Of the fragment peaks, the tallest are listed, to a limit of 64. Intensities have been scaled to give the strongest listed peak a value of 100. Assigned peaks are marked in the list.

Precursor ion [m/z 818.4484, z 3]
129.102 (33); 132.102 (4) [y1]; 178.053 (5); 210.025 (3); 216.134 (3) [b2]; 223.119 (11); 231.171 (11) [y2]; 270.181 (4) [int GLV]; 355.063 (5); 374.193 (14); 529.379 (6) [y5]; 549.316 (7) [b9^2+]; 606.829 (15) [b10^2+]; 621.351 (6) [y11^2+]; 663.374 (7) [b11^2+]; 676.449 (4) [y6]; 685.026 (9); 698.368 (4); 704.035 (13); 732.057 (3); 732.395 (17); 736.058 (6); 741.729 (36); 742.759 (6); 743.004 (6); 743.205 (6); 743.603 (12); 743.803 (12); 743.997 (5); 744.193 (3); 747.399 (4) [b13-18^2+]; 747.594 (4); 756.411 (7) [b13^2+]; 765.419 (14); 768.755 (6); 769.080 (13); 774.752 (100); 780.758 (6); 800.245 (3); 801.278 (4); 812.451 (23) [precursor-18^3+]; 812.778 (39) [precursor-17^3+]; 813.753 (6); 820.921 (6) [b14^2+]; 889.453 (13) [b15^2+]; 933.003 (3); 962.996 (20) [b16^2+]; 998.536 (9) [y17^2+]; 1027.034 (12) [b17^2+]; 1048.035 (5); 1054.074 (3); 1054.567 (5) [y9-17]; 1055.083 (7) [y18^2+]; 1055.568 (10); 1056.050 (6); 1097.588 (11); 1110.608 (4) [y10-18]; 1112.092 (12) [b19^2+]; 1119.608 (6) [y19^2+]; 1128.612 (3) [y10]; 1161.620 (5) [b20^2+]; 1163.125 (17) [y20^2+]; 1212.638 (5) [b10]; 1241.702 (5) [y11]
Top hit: KSEIAHRFKDLGEEHFKGLVL
Certainty: 0.99
Next best: none in contention
PTMs: none
Bond coverage: 14 of 20
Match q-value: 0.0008
Protein: Albumin (ALB, P02769)
Observed mass: 2452.323 Da
Residues the ladder does not order: A5-K9, G12-E13, G18-L19

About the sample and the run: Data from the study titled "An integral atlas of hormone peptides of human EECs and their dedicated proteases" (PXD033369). The sample was prepared from Homo sapiens. Sample conditions: genotype: CPE knockout. No protease digestion was performed before the peptides were measured. The mass spectrometer was Orbitrap Exploris 480.